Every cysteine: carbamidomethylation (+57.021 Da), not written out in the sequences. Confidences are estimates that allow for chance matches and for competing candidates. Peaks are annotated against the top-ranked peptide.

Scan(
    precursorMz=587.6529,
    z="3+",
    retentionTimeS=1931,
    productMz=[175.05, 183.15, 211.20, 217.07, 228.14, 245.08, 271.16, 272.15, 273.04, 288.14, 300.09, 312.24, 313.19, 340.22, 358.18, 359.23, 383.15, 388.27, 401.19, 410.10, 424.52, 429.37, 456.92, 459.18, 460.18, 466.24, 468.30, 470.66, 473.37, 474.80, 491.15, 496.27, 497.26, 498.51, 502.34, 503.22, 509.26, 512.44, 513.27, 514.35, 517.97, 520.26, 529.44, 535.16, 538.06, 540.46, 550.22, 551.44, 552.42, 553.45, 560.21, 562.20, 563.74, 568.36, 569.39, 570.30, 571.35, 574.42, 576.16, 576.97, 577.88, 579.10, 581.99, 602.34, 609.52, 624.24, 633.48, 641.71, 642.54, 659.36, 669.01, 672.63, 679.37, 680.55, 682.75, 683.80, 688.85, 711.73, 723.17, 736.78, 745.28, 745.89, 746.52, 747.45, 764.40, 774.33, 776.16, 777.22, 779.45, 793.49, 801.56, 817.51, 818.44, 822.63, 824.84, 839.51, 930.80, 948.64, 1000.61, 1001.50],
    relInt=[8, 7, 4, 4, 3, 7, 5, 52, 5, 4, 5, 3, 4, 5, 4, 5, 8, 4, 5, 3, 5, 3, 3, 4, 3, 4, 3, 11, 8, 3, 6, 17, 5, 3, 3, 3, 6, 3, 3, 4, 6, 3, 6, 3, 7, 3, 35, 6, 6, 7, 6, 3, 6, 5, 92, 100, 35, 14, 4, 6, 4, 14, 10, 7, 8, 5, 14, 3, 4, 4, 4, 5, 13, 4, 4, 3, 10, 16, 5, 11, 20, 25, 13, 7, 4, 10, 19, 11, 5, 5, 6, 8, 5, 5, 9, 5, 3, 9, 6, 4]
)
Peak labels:
y1	175.05
y2	272.15
y3	401.19
y4	529.44
y5	642.54
y6	779.45
y7^2	470.66
y9^2	569.39
y10^2	633.48
y12^2	711.73
y13^2	776.16
y14^2	824.84
y14^3	550.22
b2	211.20
b3	340.22
b5	496.27
b13^2	745.89
y3-18	383.15
a2	183.15
a3	312.24
b13-18^2 or b13-17^2	736.78
precursor-18^3	581.99
b5 iso1	497.26
Best match: LPEGVQVVCHIKEPR
Certainty: secure, 99%
PTMs: only the fixed ones; Formula: C77H129N23O22S; Theoretical neutral mass: 1759.9403 Da; Error: -2.0 ppm; Bond coverage: 12 of 14; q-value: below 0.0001; Species: Cutibacterium granulosum; Order not shown by the fragments: G4-V5

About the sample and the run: The origin of the sample is Cutibacterium granulosum DSM 20700. Enzymatic digestion was performed using trypsin. Acquisition details: instrument Orbitrap Fusion Lumos, fragmentation CID. Fragment masses are of low resolution, good to about 0.5 m/z.